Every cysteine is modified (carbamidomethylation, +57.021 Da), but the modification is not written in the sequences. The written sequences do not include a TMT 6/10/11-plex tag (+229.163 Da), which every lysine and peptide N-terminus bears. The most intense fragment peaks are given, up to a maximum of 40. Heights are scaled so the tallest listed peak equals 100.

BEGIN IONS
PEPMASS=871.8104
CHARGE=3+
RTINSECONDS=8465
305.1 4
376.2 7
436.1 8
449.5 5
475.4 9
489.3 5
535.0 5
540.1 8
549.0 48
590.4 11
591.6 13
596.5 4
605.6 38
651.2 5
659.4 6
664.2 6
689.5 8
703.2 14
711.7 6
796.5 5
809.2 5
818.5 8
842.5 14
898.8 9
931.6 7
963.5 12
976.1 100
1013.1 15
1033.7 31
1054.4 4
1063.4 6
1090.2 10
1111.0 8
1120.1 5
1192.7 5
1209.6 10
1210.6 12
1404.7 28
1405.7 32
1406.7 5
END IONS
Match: CGIVHTAQIPDTCLEVTLK - 0.99
Modifications: only the fixed ones; Monoisotopic mass: 2612.4072 Da; Cleavages seen: 12 of 18; Protein match: Low-density lipoprotein receptor-related protein 12 (LRP12, Q9Y561); Location: 829-847; Taxon: Homo sapiens; Stretches of unproven order: C1-V4, A7-Q8, P10-D11, T12-C13
Peak assignments:
- 376.2: y1
- 489.3: y2
- 590.4: y3
- 689.5: y4
- 818.5: y5
- 931.6: y6
- 1192.7: y8
- 1404.7: y10
- 703.2: y10 2+
- 659.4: b4
- 796.5: b5
- 449.5: b6 2+
- 549.0: b8 2+
- 1209.6: b9
- 605.6: b9 2+
- 898.8: b14 2+

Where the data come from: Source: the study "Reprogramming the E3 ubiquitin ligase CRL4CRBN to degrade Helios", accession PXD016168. Species sampled: Homo sapiens. The sample: run type: fraction series; strain: Jurkat; material: cells; health: T-cell acute lymphoblastic leukemia cell line; time: 4 hours; tmt channels: vehicle (DMSO) x3, ALV1 1 µM, ALV2 1 µM; fraction: 5. Enzyme used for proteolysis: trypsin. Mass spectrometer: Orbitrap Fusion Lumos. Fragmentation method: CID. Low-resolution MS/MS; allow 0.5 m/z on fragment masses.